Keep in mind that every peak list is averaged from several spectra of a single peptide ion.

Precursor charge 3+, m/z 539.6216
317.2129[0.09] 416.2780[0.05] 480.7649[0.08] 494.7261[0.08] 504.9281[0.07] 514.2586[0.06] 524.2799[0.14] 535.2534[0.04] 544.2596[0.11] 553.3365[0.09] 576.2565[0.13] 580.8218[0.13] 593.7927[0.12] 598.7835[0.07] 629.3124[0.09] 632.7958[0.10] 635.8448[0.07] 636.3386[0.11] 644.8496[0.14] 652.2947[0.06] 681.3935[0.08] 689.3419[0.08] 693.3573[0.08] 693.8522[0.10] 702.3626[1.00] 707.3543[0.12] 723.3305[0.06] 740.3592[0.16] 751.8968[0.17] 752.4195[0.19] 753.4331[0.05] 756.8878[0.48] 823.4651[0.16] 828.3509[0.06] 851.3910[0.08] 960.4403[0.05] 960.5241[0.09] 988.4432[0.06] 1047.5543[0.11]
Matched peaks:
y3 +VAK	317.2129
y4 +V	416.2780
y5 +H	553.3365
y6 +Q	681.3935
y8 +AA	823.4651
y9 +H	960.5241
y9^2	480.7649
y10 +S	1047.5543
y10^2	524.2799
y11^2 +I	580.8218
y12^2 +Q	644.8496
y13^2 +D	702.3626
y14^2 +V	751.8968
y12-H2O^2	635.8448
y12-NH3^2	636.3386
y13-H2O^2	693.3573
y13-NH3^2	693.8522
ID: NVDQISHAAQHVVAK (almost certain, 99%)
PTMs: none; Molecular formula: C69H113N23O22

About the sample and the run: The sample was sourced from Zea mays. Fragmentation was done with CID.